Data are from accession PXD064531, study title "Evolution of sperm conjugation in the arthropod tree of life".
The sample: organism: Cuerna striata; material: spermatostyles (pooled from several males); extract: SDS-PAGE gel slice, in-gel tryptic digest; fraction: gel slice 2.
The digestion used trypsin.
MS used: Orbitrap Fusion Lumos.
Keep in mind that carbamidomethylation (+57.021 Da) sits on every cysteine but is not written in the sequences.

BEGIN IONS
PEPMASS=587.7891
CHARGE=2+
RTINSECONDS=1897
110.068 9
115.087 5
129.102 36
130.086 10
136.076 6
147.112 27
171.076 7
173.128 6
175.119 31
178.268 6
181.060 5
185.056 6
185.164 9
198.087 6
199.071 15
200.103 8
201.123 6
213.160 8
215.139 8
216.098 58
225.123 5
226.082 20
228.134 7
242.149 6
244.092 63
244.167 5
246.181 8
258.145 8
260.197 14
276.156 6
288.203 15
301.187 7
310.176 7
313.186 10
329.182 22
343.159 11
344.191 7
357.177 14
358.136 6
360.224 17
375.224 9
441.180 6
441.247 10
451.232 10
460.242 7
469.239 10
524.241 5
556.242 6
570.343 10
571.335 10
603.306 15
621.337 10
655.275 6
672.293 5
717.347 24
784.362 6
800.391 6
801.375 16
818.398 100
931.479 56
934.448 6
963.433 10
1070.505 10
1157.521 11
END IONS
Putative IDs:
#1 NEITNNENVK: 99%
PTMs: none
Elemental formula: C47H79N15O20
Share of listed intensity explained: 58%
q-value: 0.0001
Source protein: VWFD domain-containing protein (g.16745, A0A1B6F580)
Residues whose order the peaks leave open: N1-E2, N6-E7
Explained peaks:
818.398 → y7
244.092 → b2
216.098 → a2
931.479 → y8
129.102 → y1-H2O
147.112 → y1
717.347 → y6
329.182 → a3
226.082 → b2-H2O
360.224 → y3
801.375 → y7-NH3
603.306 → y5
357.177 → b3
343.159 → int. ENV
130.086 → y1-NH3
246.181 → y2
215.139 → int. IT
800.391 → y7-H2O
358.136 → int. NNE